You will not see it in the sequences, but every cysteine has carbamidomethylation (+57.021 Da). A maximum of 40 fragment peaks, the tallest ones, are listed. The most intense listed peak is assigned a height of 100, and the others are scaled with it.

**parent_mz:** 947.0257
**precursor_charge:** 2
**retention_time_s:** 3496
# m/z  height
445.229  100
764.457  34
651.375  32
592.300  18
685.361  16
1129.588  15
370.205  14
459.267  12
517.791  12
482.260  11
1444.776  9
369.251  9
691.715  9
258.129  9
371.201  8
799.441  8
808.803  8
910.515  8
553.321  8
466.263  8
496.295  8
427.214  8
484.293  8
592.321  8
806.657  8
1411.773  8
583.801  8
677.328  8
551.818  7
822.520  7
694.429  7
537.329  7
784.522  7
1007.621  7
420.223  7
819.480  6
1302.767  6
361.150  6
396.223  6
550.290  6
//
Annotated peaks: 445.229 = y4; 592.300 = y5; 1129.588 = y11; 651.375 = b7; 764.457 = b8; 427.214 = y4-H2O; 466.263 = b5-NH3; 370.205 = int. LNAA; 396.223 = int. LPQG
Leading candidate: ILNAAPALPQGAALFPLTD (prob. 60%)

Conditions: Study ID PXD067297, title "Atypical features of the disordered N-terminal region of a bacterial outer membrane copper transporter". Sample species: Caulobacter vibrioides NA1000. Protease used: trypsin. The instrument in this experiment was timsTOF Pro.